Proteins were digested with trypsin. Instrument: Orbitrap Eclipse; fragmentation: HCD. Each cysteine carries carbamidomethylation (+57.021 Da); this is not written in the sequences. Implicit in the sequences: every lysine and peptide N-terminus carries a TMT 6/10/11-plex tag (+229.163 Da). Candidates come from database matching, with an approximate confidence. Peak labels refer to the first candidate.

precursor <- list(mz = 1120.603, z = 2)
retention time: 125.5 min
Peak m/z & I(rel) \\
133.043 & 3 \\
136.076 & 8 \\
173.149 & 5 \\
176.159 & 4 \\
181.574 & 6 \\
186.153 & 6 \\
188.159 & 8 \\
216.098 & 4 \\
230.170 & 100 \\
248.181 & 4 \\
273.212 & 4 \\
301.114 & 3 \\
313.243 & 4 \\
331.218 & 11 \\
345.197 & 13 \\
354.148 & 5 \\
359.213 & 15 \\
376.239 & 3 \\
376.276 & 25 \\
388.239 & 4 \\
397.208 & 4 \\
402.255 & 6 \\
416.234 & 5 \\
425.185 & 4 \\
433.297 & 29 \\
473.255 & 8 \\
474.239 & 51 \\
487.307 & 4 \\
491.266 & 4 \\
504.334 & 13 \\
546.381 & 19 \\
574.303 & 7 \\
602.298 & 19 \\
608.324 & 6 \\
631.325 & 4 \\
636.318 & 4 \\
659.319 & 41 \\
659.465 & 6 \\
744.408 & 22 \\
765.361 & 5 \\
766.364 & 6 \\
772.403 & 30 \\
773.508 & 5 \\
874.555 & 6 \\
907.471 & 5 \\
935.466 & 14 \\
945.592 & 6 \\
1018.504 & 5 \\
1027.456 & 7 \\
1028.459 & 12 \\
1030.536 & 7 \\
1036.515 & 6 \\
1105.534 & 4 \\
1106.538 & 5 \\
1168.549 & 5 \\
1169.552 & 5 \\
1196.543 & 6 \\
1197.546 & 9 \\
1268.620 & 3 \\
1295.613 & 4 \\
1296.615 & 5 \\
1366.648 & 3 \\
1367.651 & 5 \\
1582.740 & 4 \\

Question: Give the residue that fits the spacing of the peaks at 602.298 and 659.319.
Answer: The observed gap, 57.021, agrees with the residue mass of glycine (G), 57.021.

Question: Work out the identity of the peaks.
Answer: y1 376.276, y2 433.297, y3 546.381, y4 659.465, y5 773.508, y6 874.555, y7 945.592, b1 359.213, b2 474.239, b3 602.298, b4 659.319, b5 772.403, b6 935.466, b7 1036.515, b8 1196.543, b9 1295.613, b10 1366.648, b7-18 1018.504, a1 331.218, a3 574.303, a4 631.325, a5 744.408, a6 907.471, a8 1168.549, int TN 216.098, int DQG 301.114, immonium C(cam) 133.043, immonium Y 136.076, cleaved tag 230.170, a8 13C 1169.552, b8 13C 1197.546, b9 13C 1296.615, b10 13C 1367.651

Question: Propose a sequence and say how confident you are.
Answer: EDQGIYTCVATNILGK [confident, 99%]
Apparently also in the isolation window: DAGYEFDICFTSVQK (2+), giving b2 416.234, b3 473.255, y2 504.334, b4 636.318, b5 765.361, b7 1027.456